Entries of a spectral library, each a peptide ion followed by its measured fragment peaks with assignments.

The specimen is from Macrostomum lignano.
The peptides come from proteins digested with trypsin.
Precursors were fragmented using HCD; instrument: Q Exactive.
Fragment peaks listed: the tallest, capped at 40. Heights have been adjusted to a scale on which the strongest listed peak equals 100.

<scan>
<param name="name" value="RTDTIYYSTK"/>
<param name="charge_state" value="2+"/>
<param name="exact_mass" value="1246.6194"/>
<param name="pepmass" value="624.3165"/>
<mz_array>101.071 103.021 110.071 115.021 120.081 129.102 130.086 132.011 136.076 144.048 147.113 158.092 160.042 161.009 175.119 176.020 178.053 179.037 194.030 210.025 225.043 230.150 239.095 248.160 252.036 265.056 335.192 373.183 498.255 587.314 615.311 615.808 722.382 750.377 885.445 913.440 972.476 982.461 1000.472 1073.525</mz_array>
<intensity_array>3 4 3 5 6 32 12 4 41 11 21 3 16 5 5 15 100 3 6 27 5 4 7 13 4 8 10 7 3 13 3 4 4 16 7 7 4 4 5 4</intensity_array>
<annotation>"" "" "" "" "" "y1-H2O" "y1-NH3" "" "immonium Y" "" "y1" "" "" "" "" "" "" "" "" "" "" "y2-H2O" "" "y2" "" "" "y3" "b3" "y4" "b5" "precursor-H2O²⁺" "precursor-NH3²⁺" "a6" "b6" "a7" "b7" "a8" "b8-H2O" "b8" ""</annotation>
</scan>
P(correct): 0.99